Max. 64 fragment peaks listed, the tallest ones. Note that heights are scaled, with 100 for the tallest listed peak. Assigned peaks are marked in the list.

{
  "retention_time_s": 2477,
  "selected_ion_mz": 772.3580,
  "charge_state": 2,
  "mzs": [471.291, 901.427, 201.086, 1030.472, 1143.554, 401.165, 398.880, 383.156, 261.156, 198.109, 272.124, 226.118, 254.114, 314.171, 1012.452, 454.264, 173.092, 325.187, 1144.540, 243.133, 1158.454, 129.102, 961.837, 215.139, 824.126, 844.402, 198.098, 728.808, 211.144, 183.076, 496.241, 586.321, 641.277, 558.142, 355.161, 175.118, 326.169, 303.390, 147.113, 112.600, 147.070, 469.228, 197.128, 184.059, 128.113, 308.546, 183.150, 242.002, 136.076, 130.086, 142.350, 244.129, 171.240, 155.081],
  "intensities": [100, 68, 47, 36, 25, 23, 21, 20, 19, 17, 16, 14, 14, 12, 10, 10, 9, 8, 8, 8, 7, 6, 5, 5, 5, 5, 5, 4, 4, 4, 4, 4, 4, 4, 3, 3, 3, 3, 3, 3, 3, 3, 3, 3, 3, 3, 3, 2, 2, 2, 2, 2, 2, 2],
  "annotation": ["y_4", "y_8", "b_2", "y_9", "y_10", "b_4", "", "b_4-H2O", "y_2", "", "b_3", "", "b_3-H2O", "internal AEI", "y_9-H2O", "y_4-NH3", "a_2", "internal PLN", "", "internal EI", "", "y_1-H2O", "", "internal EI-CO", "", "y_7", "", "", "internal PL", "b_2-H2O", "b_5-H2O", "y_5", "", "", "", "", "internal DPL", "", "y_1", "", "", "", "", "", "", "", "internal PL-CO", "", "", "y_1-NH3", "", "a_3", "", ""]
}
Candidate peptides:
1. EAAEIEGEEDPLNK (confidence 99%)
Modified residues: none | Chemical formula: C64H102N16O28 | Monoisotopic mass: 1542.7049 Da | Mass error: -2.3 ppm | Organism: Schistosoma mansoni | Measured neutral mass: 1542.701 Da | Order taken from the database: E1-A2, P11-L12

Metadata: The sample comes from Schistosoma mansoni. Proteins were digested with trypsin. Data were collected on Q Exactive HF.